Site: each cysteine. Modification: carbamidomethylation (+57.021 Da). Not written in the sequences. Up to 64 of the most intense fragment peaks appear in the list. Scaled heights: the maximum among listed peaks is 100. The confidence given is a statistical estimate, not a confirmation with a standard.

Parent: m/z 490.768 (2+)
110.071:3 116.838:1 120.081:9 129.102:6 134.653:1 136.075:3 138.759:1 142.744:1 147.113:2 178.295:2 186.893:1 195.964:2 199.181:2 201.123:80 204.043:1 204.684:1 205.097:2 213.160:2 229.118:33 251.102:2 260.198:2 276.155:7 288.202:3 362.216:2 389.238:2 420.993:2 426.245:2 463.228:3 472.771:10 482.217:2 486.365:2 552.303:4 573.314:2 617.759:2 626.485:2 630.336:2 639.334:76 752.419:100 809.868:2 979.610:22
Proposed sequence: DLISYLEK
Confidence: uncertain
Next best: DILSYLEK (uncertain)
I/L variants: identical fragment masses.
Measured neutral mass: 979.521 Da
Annotation, assuming the first:
110.071 3 ?
116.838 1 ?
120.081 9 ?
129.102 6 y1-18
134.653 1 ?
136.075 3 imm. Y
138.759 1 ?
142.744 1 ?
147.113 2 y1
178.295 2 ?
186.893 1 ?
195.964 2 ?
199.181 2 ?
201.123 80 a2
204.043 1 ?
204.684 1 ?
205.097 2 ?
213.160 2 ?
229.118 33 b2
251.102 2 int(SY)
260.198 2 ?
276.155 7 y2
288.202 3 ?
362.216 2 ?
389.238 2 y3
420.993 2 ?
426.245 2 ?
463.228 3 ?
472.771 10 ?
482.217 2 ?
486.365 2 ?
552.303 4 y4
573.314 2 ?
617.759 2 ?
626.485 2 ?
630.336 2 ?
639.334 76 y5
752.419 100 y6
809.868 2 ?
979.610 22 ?

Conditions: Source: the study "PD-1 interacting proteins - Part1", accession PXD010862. The sample was sourced from Mus musculus. Sample conditions: material: CD4+ effector T cells; extract: Strep-Tactin affinity purification of PD-1 complexes. Peptides were generated by digestion with trypsin. The measurements were made on Orbitrap Fusion Lumos. Where isotope peaks gave a fragment's charge, it was converted to its singly charged m/z.